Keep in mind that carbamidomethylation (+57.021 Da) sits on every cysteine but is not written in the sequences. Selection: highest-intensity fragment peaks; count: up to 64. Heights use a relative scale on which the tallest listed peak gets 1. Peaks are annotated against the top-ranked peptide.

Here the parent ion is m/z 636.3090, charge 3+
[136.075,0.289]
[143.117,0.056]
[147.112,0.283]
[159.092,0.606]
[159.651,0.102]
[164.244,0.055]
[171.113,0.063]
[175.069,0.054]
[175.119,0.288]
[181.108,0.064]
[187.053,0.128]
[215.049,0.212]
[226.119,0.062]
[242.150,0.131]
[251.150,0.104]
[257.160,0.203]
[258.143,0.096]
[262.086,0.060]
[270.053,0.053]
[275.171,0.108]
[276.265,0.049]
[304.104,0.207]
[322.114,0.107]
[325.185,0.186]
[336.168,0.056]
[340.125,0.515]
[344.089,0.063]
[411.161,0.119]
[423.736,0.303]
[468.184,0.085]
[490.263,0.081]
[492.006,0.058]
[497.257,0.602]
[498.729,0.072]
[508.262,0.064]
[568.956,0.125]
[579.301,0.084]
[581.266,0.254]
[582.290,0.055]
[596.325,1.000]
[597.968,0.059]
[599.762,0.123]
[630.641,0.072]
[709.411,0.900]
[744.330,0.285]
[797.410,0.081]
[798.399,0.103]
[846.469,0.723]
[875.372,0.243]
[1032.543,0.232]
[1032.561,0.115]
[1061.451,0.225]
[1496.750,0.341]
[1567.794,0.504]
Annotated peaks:
y1 175.119
y4 497.257
y5 596.325
y6 709.411
y7 846.469
y7^2 423.736
y8 1032.543
y12 1496.750
y13 1567.794
y14^3 568.956
y15^3 597.968
b3 340.125
b4 411.161
b5 468.184
b6 581.266
b7 744.330
b8 875.372
b9 1061.451
b10^2 599.762
y5-17 579.301
y8-17^2 508.262
b3-18 322.114
a2 175.069
precursor-17^3 630.641
int. GL-28 143.117
int. GL 171.113
int. AGL 242.150
int. HL 251.150
immonium Y 136.075
immonium W 159.092
Proposed sequence: DSHAGLYMWHLVGHQR [99%]
PTMs: none
Chemical formula: C85H123N27O22S
Precursor error: -0.3 ppm
Bonds covered: 13 of 15
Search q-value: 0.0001
Protein match: Secreted and transmembrane protein 1 (SECTM1, Q8WVN6)
Residues: 109-124
Organism: Homo sapiens
Precursor neutral mass: 1905.905 Da

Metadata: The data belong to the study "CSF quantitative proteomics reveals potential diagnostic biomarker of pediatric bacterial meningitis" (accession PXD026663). The sample comes from Homo sapiens. CSF 50 ul, RapigestSF denaturation, DTT reduction, IAM alkylation, overnight trypsin digestion, desalting; nanoLC (EASY-nLC 1000) Q Exactive Plus, 120 min gradient, DDA HCD. Sample conditions: material: cerebrospinal fluid. Digestion protease: trypsin. Note that fragments of known charge are reported as if singly charged.